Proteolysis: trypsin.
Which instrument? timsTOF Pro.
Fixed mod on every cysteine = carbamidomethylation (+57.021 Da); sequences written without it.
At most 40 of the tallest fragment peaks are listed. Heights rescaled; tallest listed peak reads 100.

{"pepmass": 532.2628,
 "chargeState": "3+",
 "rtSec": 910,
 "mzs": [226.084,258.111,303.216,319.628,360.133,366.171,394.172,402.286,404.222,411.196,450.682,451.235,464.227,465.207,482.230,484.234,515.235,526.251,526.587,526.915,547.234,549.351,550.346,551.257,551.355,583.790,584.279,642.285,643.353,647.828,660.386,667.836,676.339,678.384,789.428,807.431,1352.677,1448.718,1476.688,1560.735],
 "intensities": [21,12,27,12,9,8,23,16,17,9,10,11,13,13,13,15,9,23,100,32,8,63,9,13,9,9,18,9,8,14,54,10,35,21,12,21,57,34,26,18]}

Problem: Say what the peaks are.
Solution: 303.216 [y2 +KR] | 402.286 [y3 +V] | 549.351 [y4 +F] | 678.384 [y5 +E] | 807.431 [y6 +E] | 404.222 [y6^2] | 583.790 [y9^2 +ACQ] | 647.828 [y10^2 +K] | 676.339 [y11^2 +G] | 451.235 [y11^3] | 660.386 [y5-H2O] | 789.428 [y6-H2O] | 667.836 [y11-NH3^2] | 1448.718 [y12-NH3] | 226.084 [b2-H2O] | 411.196 [b4-H2O] | 482.230 [b5-H2O] | 450.682 [b8-NH3^2] | 526.251 [parent-H2O^3] | 526.587 [parent-NH3^3] | 258.111 [int QE] | 360.133 [int ACQ]

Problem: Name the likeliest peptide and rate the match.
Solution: {"ENGKACQEEFVKR": "99%"}